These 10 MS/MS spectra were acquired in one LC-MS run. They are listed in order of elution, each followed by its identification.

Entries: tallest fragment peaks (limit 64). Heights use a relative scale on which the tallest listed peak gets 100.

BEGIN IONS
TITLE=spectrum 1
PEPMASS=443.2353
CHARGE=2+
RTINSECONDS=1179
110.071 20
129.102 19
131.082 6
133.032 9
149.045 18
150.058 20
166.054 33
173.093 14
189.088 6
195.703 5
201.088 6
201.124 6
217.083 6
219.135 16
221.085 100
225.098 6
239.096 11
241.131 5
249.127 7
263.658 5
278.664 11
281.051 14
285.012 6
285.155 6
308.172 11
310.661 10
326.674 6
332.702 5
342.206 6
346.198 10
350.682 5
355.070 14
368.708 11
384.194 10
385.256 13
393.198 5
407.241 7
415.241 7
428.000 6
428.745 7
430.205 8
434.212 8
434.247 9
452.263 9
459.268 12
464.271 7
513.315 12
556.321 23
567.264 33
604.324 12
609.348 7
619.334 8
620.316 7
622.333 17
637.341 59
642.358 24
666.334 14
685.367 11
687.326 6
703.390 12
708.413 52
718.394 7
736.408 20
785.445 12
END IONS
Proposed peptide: KSHVGQVM
Reliability: 0.85
Other contenders: another sequence or form (prob. 0.15)
Modifications: none; Monoisotopic mass: 884.4538 Da; Precursor error: +2.5 ppm; Matched intensity: 29%; Taxon: Homo sapiens
Peak assignments: 150.06 is y1, 249.13 is y2, 434.21 is y4, 452.26 is b4, 637.34 is b6, 736.41 is b7, 368.71 is b7++, 434.25 is b4-H2O, 619.33 is b6-H2O, 620.32 is b6-NH3, 310.66 is b6-NH3++, 718.39 is b7-H2O, 609.35 is a6, 708.41 is a7, 285.16 is int(VGQ), 110.07 is imm H

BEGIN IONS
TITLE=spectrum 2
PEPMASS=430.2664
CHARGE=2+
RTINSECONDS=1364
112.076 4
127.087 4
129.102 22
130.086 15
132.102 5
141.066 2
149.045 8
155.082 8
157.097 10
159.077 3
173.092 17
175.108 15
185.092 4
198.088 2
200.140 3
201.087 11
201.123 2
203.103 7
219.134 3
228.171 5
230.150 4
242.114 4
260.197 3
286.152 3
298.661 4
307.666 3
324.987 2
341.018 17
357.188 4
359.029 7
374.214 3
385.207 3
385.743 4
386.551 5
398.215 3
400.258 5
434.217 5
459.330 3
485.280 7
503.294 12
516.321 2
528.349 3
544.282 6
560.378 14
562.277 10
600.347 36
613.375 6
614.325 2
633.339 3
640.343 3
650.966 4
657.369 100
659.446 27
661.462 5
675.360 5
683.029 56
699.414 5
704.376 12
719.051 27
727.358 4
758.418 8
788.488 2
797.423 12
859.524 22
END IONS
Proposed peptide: AEVTKAKL
Reliability: 0.90
Other contenders: none found
Modifications: none; Monoisotopic mass: 858.5175 Da; Precursor error: +0.9 ppm; Matched intensity: 17%; Taxon: Homo sapiens
Peak assignments: 132.10 is y1, 260.20 is y2, 459.33 is y4, 560.38 is y5, 659.45 is y6, 788.49 is y7, 201.09 is b2, 385.74 is y7-H2O++, 173.09 is a2, 859.52 is precursor

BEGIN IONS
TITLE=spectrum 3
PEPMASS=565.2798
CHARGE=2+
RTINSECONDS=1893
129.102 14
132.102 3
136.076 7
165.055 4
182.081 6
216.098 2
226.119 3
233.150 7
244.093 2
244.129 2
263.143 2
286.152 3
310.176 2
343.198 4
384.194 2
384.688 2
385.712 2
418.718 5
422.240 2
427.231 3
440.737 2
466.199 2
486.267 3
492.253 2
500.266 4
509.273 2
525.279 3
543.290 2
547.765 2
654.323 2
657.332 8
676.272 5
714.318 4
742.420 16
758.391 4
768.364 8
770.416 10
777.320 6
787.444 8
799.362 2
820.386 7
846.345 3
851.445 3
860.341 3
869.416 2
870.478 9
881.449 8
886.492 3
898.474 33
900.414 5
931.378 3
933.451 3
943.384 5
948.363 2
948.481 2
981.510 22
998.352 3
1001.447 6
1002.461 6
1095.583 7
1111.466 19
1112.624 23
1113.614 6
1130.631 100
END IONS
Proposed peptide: KTEFAQDKY
Reliability: 0.90
Other contenders: none found
Modifications: none; Monoisotopic mass: 1128.5451 Da; Precursor error: -0.1 ppm; Matched intensity: 8%; Taxon: Homo sapiens
Peak assignments: 182.08 is y1, 310.18 is y2, 900.41 is y7, 1001.45 is y8, 820.39 is b7, 948.48 is b8, 136.08 is imm Y

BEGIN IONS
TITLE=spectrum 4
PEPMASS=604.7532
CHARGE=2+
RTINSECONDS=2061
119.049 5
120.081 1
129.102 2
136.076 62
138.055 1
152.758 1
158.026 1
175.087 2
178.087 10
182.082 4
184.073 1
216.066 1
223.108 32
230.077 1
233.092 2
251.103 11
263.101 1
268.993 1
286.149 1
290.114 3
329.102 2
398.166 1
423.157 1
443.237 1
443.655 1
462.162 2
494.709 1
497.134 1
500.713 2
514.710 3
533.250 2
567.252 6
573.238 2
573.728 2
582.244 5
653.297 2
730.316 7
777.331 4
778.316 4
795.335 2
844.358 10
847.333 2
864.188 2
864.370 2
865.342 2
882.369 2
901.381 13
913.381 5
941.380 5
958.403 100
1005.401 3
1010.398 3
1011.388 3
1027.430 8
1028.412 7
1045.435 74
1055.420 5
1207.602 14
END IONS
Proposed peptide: YSGGNYRDNY
Reliability: 0.99
Other contenders: none found
Modifications: none; Monoisotopic mass: 1207.4894 Da; Precursor error: +2.0 ppm; Matched intensity: 78%; Taxon: Homo sapiens
Peak assignments: 182.08 is y1, 567.25 is y4, 730.32 is y5, 844.36 is y6, 901.38 is y7, 958.40 is y8, 1045.44 is y9, 251.10 is b2, 913.38 is b8, 1027.43 is b9, 941.38 is y8-NH3, 1028.41 is y9-NH3, 514.71 is y9-NH3++, 233.09 is b2-H2O, 290.11 is b3-H2O, 462.16 is b5-NH3, 1010.40 is b9-NH3, 223.11 is a2, 230.08 is int(DN), 136.08 is imm Y

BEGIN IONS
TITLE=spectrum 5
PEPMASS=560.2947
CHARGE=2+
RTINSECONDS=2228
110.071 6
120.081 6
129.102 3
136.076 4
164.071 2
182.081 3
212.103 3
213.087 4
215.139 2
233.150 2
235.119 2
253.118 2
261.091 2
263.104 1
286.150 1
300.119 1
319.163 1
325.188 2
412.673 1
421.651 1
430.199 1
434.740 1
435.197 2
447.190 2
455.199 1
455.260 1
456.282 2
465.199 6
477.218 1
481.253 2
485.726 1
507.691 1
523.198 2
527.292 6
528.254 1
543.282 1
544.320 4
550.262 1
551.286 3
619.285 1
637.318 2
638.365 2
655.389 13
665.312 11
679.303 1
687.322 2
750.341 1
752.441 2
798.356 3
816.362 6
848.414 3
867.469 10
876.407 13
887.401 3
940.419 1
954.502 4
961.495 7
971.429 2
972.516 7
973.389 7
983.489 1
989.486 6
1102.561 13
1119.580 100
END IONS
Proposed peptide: RELQKPDSF
Reliability: 0.99
Other contenders: none found
Modifications: none; Monoisotopic mass: 1118.5720 Da; Precursor error: +2.5 ppm; Matched intensity: 50%; Taxon: Homo sapiens
Peak assignments: 253.12 is y2, 465.20 is y4, 286.15 is b2, 527.29 is b4, 655.39 is b5, 752.44 is b6, 867.47 is b7, 954.50 is b8, 447.19 is y4-H2O, 638.37 is b5-NH3, 551.29 is precursor-H2O++, 1119.58 is precursor, 120.08 is imm F

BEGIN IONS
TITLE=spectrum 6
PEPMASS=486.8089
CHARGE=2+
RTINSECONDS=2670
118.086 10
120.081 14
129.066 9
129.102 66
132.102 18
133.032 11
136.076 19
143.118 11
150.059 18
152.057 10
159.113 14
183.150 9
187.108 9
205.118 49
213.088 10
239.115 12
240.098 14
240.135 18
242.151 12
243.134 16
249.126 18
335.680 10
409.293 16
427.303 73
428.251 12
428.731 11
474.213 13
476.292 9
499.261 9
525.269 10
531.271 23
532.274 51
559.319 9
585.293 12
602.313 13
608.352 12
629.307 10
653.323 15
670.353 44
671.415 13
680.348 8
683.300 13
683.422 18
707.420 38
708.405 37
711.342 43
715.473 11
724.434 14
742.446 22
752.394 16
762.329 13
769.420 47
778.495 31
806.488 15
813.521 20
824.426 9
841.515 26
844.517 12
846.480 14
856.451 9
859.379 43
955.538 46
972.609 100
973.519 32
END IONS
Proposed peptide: KETLAKAVL
Reliability: 0.85
Other contenders: another sequence or form (prob. 0.15)
Modifications: none; Monoisotopic mass: 971.6015 Da; Precursor error: +1.8 ppm; Matched intensity: 19%; Taxon: Homo sapiens
Peak assignments: 132.10 is y1, 715.47 is y7, 844.52 is y8, 671.42 is b6, 742.45 is b7, 841.52 is b8, 240.14 is b2-H2O, 724.43 is b7-H2O, 813.52 is a8, 972.61 is precursor
Probably mixed in: KDLANQVSV (2+, m/z 487.27): 118.09 is y1, 205.12 is y2, 428.25 is b4, 670.35 is b6, 769.42 is b7, 856.45 is b8

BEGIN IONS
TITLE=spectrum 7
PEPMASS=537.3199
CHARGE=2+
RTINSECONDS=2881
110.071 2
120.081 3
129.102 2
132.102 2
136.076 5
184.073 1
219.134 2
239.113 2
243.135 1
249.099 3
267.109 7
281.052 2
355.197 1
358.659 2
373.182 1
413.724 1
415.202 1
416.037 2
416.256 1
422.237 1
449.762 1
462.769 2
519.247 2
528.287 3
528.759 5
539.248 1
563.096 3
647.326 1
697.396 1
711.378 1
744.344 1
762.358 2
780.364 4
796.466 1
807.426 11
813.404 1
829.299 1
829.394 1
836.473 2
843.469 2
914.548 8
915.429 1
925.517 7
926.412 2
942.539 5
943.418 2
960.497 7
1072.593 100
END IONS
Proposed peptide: RESKLTQVL
Reliability: 0.90
Other contenders: none found
Modifications: none; Monoisotopic mass: 1072.6241 Da; Precursor error: +1.1 ppm; Matched intensity: 10%; Taxon: Homo sapiens
Peak assignments: 132.10 is y1, 373.18 is b3, 843.47 is b7, 422.24 is b7++, 942.54 is b8, 697.40 is b6-H2O, 413.72 is b7-NH3++, 925.52 is b8-NH3, 462.77 is b8-H2O++

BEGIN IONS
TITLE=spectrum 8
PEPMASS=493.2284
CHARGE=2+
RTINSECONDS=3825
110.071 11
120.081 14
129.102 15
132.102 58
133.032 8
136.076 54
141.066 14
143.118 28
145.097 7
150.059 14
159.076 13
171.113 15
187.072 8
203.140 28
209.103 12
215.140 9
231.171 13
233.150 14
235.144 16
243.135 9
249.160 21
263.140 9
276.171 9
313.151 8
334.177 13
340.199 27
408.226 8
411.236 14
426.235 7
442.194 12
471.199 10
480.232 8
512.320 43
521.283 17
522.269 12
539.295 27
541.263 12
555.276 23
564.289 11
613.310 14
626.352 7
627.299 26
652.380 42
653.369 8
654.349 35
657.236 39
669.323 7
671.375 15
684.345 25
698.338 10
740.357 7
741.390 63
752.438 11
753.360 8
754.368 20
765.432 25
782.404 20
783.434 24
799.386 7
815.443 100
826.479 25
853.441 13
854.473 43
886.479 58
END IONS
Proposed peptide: GETAFKAMM
Reliability: 0.90
Other contenders: none found
Modifications: none; Monoisotopic mass: 984.4409 Da; Precursor error: +1.4 ppm; Matched intensity: 8%; Taxon: Homo sapiens
Peak assignments: 150.06 is y1, 480.23 is y4, 627.30 is y5, 698.34 is y6, 799.39 is y7, 187.07 is b2, 159.08 is a2, 120.08 is imm F

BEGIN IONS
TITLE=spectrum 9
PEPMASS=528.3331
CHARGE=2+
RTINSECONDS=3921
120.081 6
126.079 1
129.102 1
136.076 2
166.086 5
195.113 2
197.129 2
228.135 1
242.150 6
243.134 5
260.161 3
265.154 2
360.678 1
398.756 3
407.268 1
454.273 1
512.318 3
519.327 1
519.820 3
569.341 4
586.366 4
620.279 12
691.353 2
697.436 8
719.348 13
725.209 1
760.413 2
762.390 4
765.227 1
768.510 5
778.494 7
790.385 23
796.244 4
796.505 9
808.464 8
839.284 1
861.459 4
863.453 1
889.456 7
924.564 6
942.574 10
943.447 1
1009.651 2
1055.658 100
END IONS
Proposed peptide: RELLGKVQL
Reliability: 0.99
Other contenders: none found
Modifications: none; Monoisotopic mass: 1054.6499 Da; Precursor error: +1.7 ppm; Matched intensity: 57%; Taxon: Homo sapiens
Peak assignments: 260.16 is y2, 512.32 is b4, 569.34 is b5, 697.44 is b6, 796.51 is b7, 398.76 is b7++, 924.56 is b8, 242.15 is y2-H2O, 243.13 is y2-NH3, 778.49 is b7-H2O, 454.27 is b8-NH3++, 768.51 is a7, 519.33 is precursor-H2O++, 519.82 is precursor-NH3++, 1055.66 is precursor

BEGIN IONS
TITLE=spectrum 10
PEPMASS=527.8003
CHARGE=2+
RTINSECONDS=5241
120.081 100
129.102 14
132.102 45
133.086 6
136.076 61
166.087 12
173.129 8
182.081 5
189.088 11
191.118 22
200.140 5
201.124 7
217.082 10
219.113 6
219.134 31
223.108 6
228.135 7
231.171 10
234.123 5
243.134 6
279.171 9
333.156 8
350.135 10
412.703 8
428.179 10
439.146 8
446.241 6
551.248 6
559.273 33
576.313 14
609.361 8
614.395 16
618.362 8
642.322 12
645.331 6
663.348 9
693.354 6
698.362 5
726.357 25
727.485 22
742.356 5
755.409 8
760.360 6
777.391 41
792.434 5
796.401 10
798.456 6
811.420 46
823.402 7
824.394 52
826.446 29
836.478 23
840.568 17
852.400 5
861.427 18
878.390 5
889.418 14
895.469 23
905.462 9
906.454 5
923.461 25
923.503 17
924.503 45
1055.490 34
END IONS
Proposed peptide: FANLKYVSL
Reliability: 0.99
Other contenders: none found
Modifications: none; Monoisotopic mass: 1053.5859 Da; Precursor error: +0.2 ppm; Matched intensity: 29%; Taxon: Homo sapiens
Peak assignments: 132.10 is y1, 219.13 is y2, 609.36 is y5, 219.11 is b2, 333.16 is b3, 446.24 is b4, 923.50 is b8, 201.12 is y2-H2O, 191.12 is a2, 120.08 is imm F, 136.08 is imm Y

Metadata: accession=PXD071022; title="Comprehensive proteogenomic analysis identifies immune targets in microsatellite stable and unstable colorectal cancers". Species: Homo sapiens. Conditions of this sample: material: primary tumor tissue (large intestine); clinical group: colorectal adenocarcinoma; extract: HLA class I peptides (W6/32 immunoprecipitation). Was there a digestion step? No, the peptides were measured without protease treatment. The mass spectrometer was Orbitrap Ascend.